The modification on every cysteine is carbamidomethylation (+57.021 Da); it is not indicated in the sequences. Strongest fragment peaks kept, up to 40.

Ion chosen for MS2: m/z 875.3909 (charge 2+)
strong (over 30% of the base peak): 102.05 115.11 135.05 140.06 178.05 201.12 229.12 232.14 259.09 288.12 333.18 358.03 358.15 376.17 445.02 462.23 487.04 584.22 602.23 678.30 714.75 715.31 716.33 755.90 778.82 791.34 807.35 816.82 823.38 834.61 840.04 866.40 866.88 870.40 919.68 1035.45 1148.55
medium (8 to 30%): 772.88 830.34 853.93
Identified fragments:
232.14: y2 +GR
333.18: y3 +T
462.23: y4 +E
678.30: y6 +SE
807.35: y7 +E
1035.45: y9 +DL
1148.55: y10 +L
229.12: b2 +VE
358.15: b3 +E
602.23: b5 +ED
715.31: b6 +L
830.34: b7 +D
584.22: b5-H2O
201.12: a2
866.88: parent-NH3^2
259.09: int EE
288.12: int ETG
Candidates, best first:
1. VEEEDLDLESEETGR | 0.99
PTMs: none; Molecular formula: C70H112N18O34; Mass error: +4.8 ppm; Intensity explained: 51%; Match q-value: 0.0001; Protein: DUF2150 family protein (HFX_2422, I3R797); Protein positions: 21-35; Precursor neutral mass: 1748.767 Da

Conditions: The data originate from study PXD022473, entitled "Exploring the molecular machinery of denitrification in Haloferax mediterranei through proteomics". Species sampled: Haloferax mediterranei ATCC 33500. Sample details: strain: R-4 (ATCC 33500); material: membrane fraction (detergent micelles); genotype: wild type; treatment: anaerobic with 50 mM nitrate (denitrifying); time: 6 days anaerobic incubation; medium: 20% salt water with 0.5% yeast extract; extract: Triton X-100 solubilised membrane proteins; method: reversed-phase peptide LC, positive ESI QTOF, Auto MS/MS. Proteolysis was carried out with trypsin. The experiment used CID for fragmentation.